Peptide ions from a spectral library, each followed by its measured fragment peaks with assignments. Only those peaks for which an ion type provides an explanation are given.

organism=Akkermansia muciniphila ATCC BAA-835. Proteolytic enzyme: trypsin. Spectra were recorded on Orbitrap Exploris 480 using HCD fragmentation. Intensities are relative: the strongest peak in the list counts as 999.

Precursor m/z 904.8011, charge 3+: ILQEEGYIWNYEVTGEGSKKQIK
{1580.84, 140} [y_14]
{1466.78, 154} [y_13]
{1303.72, 251} [y_12]
{1243.62, 375} [y_21²⁺]
{1235.11, 510} [y_21-NH3²⁺]
{1179.59, 800} [y_20²⁺]
{1174.68, 264} [y_11]
{1171.08, 349} [y_20-NH3²⁺]
{1170.57, 195} [y_20-H2O²⁺]
{1115.07, 653} [y_19²⁺]
{1106.55, 213} [y_19-NH3²⁺]
{1106.06, 141} [y_19-H2O²⁺]
{1075.61, 495} [y_10]
{1050.55, 788} [y_18²⁺]
{1022.04, 237} [y_17²⁺]
{974.56, 334} [y_9]
{940.50, 614} [y_16²⁺]
{883.96, 999} [y_15²⁺]
{790.92, 254} [y_14²⁺]
{788.51, 208} [y_7]
{733.89, 157} [y_13²⁺]
{484.28, 162} [b_4]
{387.15, 148} [int(QEE)]
{355.23, 321} [b_3]
{258.11, 283} [int(QE)]
{242.15, 300} [int(LQ)]
{227.18, 497} [b_2]
{199.18, 954} [a_2]
{136.08, 208} [immonium Y]
{129.10, 160} [y_1-H2O]
{101.07, 510} [immonium Q]
Posterior probability: 99%